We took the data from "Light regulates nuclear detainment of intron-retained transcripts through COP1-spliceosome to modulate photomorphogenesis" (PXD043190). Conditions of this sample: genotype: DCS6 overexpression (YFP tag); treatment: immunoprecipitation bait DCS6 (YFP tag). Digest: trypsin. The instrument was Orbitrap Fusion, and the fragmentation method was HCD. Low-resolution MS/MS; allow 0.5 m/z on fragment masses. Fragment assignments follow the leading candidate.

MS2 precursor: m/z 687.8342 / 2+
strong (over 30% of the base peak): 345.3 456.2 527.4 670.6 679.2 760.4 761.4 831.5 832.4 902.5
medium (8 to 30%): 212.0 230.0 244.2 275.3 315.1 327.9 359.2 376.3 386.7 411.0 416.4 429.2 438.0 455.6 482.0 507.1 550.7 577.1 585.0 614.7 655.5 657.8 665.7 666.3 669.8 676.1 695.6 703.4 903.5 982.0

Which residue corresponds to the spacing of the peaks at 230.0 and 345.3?
Subtraction gives 115.3, which matches the residue mass of aspartate (D) (115.0).

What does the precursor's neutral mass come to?
M = (m/z − 1.00728) × 2 = 1373.654 Da.

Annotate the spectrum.
y2 +QK = 275.3, y3 +T = 376.3, y7 = 703.4, y8 +G = 760.4, y9 +A = 831.5, y9^2+ = 416.4, y10 +A = 902.5, b2 +QT = 230.0, b3 +D = 345.3, y3-NH3 = 359.2, b2-H2O = 212.0, b4-NH3 = 456.2, b5-NH3 = 527.4, p-H2O^2+ = 679.2, y8 M+1 = 761.4, y9 M+1 = 832.4, y10 M+1 = 903.5

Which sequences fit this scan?
QTDQAAGAGQATQK
Match probability: 0.99
Alternatives: none close

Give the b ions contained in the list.
b2 and b3.